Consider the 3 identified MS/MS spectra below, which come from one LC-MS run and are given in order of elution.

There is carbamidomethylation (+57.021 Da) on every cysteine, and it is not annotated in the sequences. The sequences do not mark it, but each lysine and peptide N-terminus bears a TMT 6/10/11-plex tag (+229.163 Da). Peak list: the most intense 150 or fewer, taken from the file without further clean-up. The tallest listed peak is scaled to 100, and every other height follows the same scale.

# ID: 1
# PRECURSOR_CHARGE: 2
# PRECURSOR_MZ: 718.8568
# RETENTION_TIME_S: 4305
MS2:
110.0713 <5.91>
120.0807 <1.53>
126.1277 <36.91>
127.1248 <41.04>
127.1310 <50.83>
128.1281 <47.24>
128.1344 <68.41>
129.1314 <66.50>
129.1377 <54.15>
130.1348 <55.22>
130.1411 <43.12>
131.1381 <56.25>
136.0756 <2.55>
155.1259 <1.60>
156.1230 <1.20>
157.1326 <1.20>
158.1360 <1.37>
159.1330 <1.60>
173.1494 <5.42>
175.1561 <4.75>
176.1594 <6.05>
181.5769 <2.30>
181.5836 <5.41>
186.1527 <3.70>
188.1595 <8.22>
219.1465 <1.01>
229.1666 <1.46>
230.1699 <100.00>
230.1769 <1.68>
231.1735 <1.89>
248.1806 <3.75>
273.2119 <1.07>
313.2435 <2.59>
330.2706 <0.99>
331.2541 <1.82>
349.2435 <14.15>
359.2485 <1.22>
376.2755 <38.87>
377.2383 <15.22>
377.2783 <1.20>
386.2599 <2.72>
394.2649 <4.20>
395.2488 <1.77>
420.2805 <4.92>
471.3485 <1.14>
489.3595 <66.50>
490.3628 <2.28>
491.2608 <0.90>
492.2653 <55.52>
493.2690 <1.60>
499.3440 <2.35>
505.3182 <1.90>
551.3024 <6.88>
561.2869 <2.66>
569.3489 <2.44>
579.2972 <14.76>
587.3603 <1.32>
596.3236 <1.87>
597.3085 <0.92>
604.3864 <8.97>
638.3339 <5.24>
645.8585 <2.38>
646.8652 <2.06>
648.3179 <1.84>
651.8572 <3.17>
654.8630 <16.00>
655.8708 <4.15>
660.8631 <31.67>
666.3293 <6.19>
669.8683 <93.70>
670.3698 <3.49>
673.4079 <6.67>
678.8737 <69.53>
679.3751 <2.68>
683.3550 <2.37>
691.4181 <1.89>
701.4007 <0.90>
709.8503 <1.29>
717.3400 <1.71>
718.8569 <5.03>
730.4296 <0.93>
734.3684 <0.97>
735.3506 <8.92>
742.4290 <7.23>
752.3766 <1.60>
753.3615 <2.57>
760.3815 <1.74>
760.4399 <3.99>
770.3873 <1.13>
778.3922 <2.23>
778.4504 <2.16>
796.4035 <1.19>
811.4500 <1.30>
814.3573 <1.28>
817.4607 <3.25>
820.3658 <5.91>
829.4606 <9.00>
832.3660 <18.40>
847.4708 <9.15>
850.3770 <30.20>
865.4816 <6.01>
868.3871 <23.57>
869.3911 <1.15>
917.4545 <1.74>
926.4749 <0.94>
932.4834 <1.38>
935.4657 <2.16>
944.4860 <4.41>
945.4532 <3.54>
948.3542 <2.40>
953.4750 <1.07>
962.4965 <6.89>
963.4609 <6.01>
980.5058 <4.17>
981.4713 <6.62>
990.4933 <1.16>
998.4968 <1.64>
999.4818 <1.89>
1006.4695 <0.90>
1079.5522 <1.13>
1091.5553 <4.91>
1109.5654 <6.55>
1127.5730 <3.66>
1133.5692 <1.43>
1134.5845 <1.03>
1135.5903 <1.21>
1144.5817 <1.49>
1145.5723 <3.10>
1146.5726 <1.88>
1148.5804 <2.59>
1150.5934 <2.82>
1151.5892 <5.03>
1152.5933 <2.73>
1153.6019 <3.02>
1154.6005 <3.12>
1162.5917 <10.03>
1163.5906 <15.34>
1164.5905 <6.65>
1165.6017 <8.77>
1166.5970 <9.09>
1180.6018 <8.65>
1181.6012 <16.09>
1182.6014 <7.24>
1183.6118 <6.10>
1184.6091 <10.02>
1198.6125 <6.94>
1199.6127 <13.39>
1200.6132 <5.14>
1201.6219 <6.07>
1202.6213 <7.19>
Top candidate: FDSSS(ph)DIK
Conf.: very likely
Close rivals: FDSS(ph)SDIK [long shot]
Error: -0.8 ppm; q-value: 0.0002; Protein's organism: Plasmodium falciparum
Fragment annotation (first sequence): imm. F 120.0807, tag reporter 126.1277, tag reporter 127.1248, tag reporter 127.1310, tag reporter 128.1281, tag reporter 128.1344, tag reporter 129.1314, tag reporter 129.1377, tag reporter 130.1348, tag reporter 130.1411, tag reporter 131.1381, whole tag 230.1699, whole tag iso1 231.1735, a1 349.2435, y1-NH3 359.2485, y1 376.2755, b1 377.2383, y1 iso1 377.2783, y2-H2O 471.3485, y2 489.3595, y2 iso1 490.3628, b2 492.2653, b2 iso1 493.2690, a3 551.3024, b3-H2O 561.2869, b3 579.2972, y3-NH3 587.3603, y3 604.3864, a4 638.3339, b4-H2O 648.3179, b4 666.3293, parent-H3PO4^2 669.8683, parent-H3PO4^2 iso1 670.3698, y4-H3PO4 673.4079, parent-H2O^2 709.8503, parent^2 718.8569, b5-H3PO4 735.3506, y5-H3PO4 760.4399, y6-H3PO4 847.4708, b6-H3PO4 850.3770, y6 945.4532, b6 948.3542, y7-H3PO4 962.4965, b7-H3PO4 963.4609

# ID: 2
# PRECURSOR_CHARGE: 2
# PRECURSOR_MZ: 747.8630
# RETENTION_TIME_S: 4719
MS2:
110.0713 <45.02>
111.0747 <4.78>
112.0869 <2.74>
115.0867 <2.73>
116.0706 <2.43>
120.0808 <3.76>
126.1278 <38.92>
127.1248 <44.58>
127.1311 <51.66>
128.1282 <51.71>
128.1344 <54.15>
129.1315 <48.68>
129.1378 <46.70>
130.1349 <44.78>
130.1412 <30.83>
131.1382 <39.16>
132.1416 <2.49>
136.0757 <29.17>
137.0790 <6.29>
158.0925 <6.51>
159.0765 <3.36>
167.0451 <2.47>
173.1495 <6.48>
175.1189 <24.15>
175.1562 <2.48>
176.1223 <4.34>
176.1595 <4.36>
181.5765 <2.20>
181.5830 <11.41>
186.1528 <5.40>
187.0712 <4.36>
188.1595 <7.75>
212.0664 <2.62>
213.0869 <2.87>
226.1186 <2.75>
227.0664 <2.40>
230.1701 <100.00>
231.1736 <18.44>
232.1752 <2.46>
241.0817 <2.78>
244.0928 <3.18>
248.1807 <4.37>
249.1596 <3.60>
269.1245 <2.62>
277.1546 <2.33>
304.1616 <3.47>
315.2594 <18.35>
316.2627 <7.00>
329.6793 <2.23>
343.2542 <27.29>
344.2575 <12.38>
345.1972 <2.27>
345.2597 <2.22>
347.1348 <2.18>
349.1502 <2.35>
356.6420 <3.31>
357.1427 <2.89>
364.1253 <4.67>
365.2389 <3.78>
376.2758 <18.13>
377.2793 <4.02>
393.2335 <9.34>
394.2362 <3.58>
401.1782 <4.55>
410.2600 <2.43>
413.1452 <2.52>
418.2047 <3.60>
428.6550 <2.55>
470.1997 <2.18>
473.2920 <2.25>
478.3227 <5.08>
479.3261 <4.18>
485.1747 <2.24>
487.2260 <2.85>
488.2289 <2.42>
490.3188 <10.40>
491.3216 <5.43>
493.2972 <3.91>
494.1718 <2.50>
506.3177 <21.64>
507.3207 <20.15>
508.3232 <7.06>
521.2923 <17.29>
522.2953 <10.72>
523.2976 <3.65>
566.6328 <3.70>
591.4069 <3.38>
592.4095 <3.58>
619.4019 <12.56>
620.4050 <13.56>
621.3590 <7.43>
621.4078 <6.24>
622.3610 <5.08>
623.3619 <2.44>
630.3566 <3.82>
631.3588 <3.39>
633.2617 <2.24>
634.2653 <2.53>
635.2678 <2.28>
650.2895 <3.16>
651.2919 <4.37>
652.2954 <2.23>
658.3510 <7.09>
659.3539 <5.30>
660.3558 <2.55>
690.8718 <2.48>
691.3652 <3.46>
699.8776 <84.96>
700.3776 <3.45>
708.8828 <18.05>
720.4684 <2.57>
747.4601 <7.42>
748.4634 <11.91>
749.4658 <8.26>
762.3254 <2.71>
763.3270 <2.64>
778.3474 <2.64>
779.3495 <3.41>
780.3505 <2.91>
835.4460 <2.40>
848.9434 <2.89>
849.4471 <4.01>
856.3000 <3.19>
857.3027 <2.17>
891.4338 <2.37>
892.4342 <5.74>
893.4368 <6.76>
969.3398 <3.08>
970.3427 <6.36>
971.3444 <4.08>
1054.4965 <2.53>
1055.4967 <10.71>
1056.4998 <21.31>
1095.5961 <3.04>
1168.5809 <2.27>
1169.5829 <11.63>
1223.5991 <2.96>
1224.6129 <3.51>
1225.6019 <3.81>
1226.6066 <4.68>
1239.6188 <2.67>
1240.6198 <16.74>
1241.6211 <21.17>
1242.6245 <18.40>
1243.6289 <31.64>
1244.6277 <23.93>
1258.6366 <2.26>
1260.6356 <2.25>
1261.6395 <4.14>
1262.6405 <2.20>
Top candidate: LYIQYS(ph)NER
Conf.: near certain
Error: -0.3 ppm; Protein's organism: Plasmodium falciparum
Fragment annotation: imm. R-NH3 112.0869, tag reporter 126.1278, tag reporter 127.1248, tag reporter 127.1311, tag reporter 128.1282, tag reporter 128.1344, tag reporter 129.1315, tag reporter 129.1378, tag reporter 130.1349, tag reporter 130.1412, tag reporter 131.1382, tag reporter iso1 132.1416, imm. Y 136.0757, imm. Y iso1 137.0790, y1-NH3 158.0925, y1 175.1189, y1 iso1 176.1223, whole tag 230.1701, whole tag iso1 231.1736, whole tag iso2 232.1752, y2 304.1616, a1 315.2594, a1 iso1 316.2627, b1 343.2542, b1 iso1 344.2575, b1 iso2 345.2597, y3-NH3 401.1782, y3 418.2047, a2 478.3227, y4-H3PO4 487.2260, b2 506.3177, a3 591.4069, b3 619.4019, y5-H3PO4 650.2895, y6-H3PO4 778.3474, y7-H3PO4 891.4338, y8-H3PO4 1054.4965

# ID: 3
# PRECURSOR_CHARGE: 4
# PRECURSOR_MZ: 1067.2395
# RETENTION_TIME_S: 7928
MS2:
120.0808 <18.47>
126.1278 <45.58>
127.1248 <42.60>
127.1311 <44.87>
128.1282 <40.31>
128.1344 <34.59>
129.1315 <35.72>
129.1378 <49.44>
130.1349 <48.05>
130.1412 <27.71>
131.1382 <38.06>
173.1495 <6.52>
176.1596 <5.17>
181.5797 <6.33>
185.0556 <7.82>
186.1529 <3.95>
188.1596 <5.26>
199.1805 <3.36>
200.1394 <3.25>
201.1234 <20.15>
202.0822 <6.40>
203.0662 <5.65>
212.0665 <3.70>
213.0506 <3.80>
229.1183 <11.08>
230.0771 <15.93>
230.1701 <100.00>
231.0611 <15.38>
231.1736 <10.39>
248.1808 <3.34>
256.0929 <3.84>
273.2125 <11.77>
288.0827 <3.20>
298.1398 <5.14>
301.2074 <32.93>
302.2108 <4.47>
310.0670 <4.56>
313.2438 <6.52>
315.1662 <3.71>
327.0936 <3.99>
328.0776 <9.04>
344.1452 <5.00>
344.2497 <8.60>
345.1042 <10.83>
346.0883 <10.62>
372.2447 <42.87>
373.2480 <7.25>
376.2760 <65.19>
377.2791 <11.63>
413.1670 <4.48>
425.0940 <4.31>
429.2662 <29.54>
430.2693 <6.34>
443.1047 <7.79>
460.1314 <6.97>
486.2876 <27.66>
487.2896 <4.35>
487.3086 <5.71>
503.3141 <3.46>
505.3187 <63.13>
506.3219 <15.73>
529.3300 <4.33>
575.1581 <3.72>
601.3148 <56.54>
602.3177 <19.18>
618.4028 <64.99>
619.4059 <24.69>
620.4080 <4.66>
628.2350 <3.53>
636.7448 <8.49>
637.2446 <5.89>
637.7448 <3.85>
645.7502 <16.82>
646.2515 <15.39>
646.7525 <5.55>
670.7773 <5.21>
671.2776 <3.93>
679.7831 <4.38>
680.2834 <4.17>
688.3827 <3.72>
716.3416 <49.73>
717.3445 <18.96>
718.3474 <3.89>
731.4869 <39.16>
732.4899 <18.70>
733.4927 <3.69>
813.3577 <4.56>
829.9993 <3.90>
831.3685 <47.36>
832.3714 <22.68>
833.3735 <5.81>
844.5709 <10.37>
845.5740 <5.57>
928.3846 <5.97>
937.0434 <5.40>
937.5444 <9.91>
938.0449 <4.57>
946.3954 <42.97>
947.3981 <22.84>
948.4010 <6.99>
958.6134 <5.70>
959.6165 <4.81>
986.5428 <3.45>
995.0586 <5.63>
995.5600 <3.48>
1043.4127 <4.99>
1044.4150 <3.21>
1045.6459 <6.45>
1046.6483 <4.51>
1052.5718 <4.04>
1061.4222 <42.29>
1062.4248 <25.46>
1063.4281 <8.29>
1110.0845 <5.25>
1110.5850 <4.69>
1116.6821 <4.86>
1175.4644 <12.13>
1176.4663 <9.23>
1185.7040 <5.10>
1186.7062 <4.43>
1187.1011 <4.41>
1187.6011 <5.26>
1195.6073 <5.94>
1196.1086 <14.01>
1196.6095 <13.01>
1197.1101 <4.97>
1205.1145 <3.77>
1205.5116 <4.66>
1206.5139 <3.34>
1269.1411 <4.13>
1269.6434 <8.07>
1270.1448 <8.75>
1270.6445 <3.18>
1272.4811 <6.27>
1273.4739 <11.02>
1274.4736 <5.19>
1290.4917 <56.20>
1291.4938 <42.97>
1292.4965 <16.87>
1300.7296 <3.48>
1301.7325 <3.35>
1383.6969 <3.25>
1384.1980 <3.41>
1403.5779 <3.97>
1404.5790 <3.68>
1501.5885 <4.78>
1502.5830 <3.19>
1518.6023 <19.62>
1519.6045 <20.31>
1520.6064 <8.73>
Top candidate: AAGGDDDDDNDIDLFGDDDDNTKDS(ph)ASNLLLEK
Conf.: very likely
Error: +0.6 ppm; Protein's organism: Plasmodium falciparum
Fragment annotation: imm. F 120.0808, tag reporter 126.1278, tag reporter 127.1248, tag reporter 127.1311, tag reporter 128.1282, tag reporter 128.1344, tag reporter 129.1315, tag reporter 129.1378, tag reporter 130.1349, tag reporter 130.1412, tag reporter 131.1382, int DI-CO 201.1234, int SN 202.0822, int DD-CO 203.0662, int DI 229.1183, int DN 230.0771, whole tag 230.1701, int DD 231.0611, whole tag iso1 231.1736, a1 273.2125, int GDD 288.0827, b1 301.2074, b1 iso1 302.2108, int SNL 315.1662, int DID 344.1452, a2 344.2497, int DDN 345.1042, int DDD 346.0883, b2 372.2447, b2 iso1 373.2480, y1 376.2760, y1 iso1 377.2791, b3 429.2662, b3 iso1 430.2693, int DDDN 460.1314, b4 486.2876, b4 iso1 487.2896, y2-H2O 487.3086, y2 505.3187, y2 iso1 506.3219, b5 601.3148, b5 iso1 602.3177, y3 618.4028, y3 iso1 619.4059, y3 iso2 620.4080, int DNTK 688.3827, b6 716.3416, b6 iso1 717.3445, b6 iso2 718.3474, y4 731.4869, y4 iso1 732.4899, y4 iso2 733.4927, b7-H2O 813.3577, b7 831.3685, b7 iso1 832.3714, b7 iso2 833.3735, y5 844.5709, y5 iso1 845.5740, b8-H2O 928.3846, y13-H3PO4^2 937.0434, y13-H3PO4^2 iso1 937.5444, y13-H3PO4^2 iso2 938.0449, b8 946.3954, b8 iso1 947.3981, b8 iso2 948.4010, y6 958.6134, y6 iso1 959.6165, b9-H2O 1043.4127, b9-H2O iso1 1044.4150, y7 1045.6459, y7 iso1 1046.6483, b9 1061.4222, b9 iso1 1062.4248, b9 iso2 1063.4281, y8 1116.6821, b10 1175.4644, b10 iso1 1176.4663, y9-H3PO4 1185.7040, y9-H3PO4 iso1 1186.7062, y18-H3PO4^2 1195.6073, y18-H3PO4^2 iso1 1196.1086, y18-H3PO4^2 iso2 1196.6095, y18-H3PO4^2 iso3 1197.1101, y19-H3PO4^2 1269.1411, y19-H3PO4^2 iso1 1269.6434, y19-H3PO4^2 iso2 1270.1448, y19-H3PO4^2 iso3 1270.6445, b11-H2O 1272.4811, b11-NH3 1273.4739, b11-NH3 iso1 1274.4736, b11 1290.4917, b11 iso1 1291.4938, b11 iso2 1292.4965, y10-H3PO4 1300.7296, y10-H3PO4 iso1 1301.7325, b12 1403.5779, b12 iso1 1404.5790, b13-NH3 1501.5885, b13-NH3 iso1 1502.5830, b13 1518.6023, b13 iso1 1519.6045, b13 iso2 1520.6064

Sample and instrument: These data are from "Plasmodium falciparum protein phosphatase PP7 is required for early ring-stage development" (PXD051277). Sample origin: Plasmodium falciparum 3D7. Conditions of this sample: strain: 3D7 DiCre PP7-HA:loxP; material: schizonts (saponin-lysed parasite pellet); medium: RPMI 1640 with Albumax II in human erythrocytes; extract: SMOAC phosphopeptide enrichment, basic reversed-phase fractionation; tmt channels: vehicle (DMSO) vs rapamycin-induced PP7 disruption, 5 each; fraction: fraction 4. Proteolysis was carried out with trypsin. These are HCD spectra acquired on Orbitrap Eclipse.